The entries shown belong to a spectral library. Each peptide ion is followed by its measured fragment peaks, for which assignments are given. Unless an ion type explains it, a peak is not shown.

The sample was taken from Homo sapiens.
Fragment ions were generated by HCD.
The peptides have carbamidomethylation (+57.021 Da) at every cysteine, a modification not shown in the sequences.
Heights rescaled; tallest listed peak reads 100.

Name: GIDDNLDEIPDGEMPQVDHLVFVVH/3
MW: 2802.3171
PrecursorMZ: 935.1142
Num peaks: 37
110.072 24 imm H
120.081 16 imm F
143.118 28 a2
156.077 92 y1
171.113 14 b2
171.149 15 internal VV-28
185.092 7 internal PD-28
199.144 13 internal VV
201.124 6 internal ID-28
213.087 6 internal PD
229.119 6 internal ID
245.077 10 internal DE
255.146 32 y2
286.139 7 b3
345.105 14 internal DDN
354.214 9 y3
358.162 11 internal LDE
399.152 21 internal PDGE
401.166 6 b4
458.186 7 internal IDDN
498.183 21 b5-17
501.282 16 y4
515.208 13 b5
530.192 18 internal PDGEM
611.268 20 b6-17
628.295 10 b6
645.353 13 y11^2
803.906 14 y14^2
854.350 7 b8-18
855.340 13 b8-17
909.946 100 y16^2
965.512 8 y8
966.495 15 y17^2
985.440 8 b9
1088.528 11 y19^2
1289.701 30 y11
1818.894 7 y16
P(correct): 99%

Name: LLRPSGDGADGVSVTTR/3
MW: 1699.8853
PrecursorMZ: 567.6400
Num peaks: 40
129.103 7 internal GV-28
157.098 2 internal GV
159.113 1 internal VS-28
175.119 2 y1
187.108 3 internal VS
199.181 4 a2
226.120 1 internal GVS-18
227.176 2 b2
244.130 2 internal GVS
276.167 2 y2
331.695 1 y6^2
377.215 16 y3
383.276 8 b3
398.720 5 b8^2
434.240 8 b9^2
476.284 13 y4
482.751 4 b10-18^2
491.752 10 b10^2
511.259 3 b11-18^2
520.264 23 b11^2
545.302 2 y5-18
560.790 1 b12-18^2
561.633 4 parent-18^3
563.316 100 y5
569.798 16 b12^2
604.306 6 b13-18^2
613.317 4 b13^2
659.818 3 y14^2
662.385 8 y6
719.406 17 y7
721.395 2 b7-18
737.869 2 y15^2
739.409 5 b7
796.431 11 b8
834.434 15 y8
867.474 12 b9
982.498 7 b10
1039.519 28 b11
1138.591 3 b12
1207.613 2 b13-18
P(correct): 90%

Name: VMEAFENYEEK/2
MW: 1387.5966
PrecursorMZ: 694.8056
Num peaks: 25
102.056 30 imm E
104.053 22 imm M
120.081 42 imm F
129.103 40 y1-18
130.087 14 y1-17
136.076 83 imm Y
147.113 32 y1
173.092 10 internal EA-28
201.087 13 internal EA
203.122 100 a2
231.117 47 b2
233.096 6 internal ME-28
244.093 11 internal EN
258.145 14 y2-18
261.091 20 internal ME
276.156 12 y2
332.129 10 internal MEA
360.158 14 b3
431.194 11 b4
568.261 14 y4
682.308 23 y5
811.350 22 y6
958.419 38 y7
1029.456 30 y8
1158.504 51 y9
P(correct): 99%

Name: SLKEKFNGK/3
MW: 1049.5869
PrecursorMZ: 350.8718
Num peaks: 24
120.081 33 imm F
129.102 87 y1-18
130.086 11 y1-17
147.113 11 y1
173.129 100 a2
201.123 9 b2
204.134 11 y2
301.151 5 y3-17
318.178 13 y3
321.859 4 y8^3
322.192 5 y8^3+i
344.864 5 parent-18^3
345.198 6 parent-17^3
352.690 6 y6-18^2
353.186 5 y6-17^2
361.694 4 y6^2
386.240 4 internal KEK
417.230 19 y7-17^2
425.742 33 y7^2
465.246 12 y4
482.286 10 y8^2
593.340 7 y5
704.369 4 y6-18
722.383 17 y6
P(correct): 99%

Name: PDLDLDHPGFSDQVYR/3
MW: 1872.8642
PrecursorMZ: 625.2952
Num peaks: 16
110.071 80 imm H
120.081 23 imm F
136.076 14 imm Y
175.119 35 y1
185.092 61 a2
213.087 100 b2
321.154 16 y2-17
326.172 12 b3
338.181 14 y2
344.145 39 internal DLD
366.176 20 internal LDH
441.197 35 b4
457.233 8 internal DLDL
534.766 36 y9^2
565.319 46 y4
603.298 17 y10^2
P(correct): 99%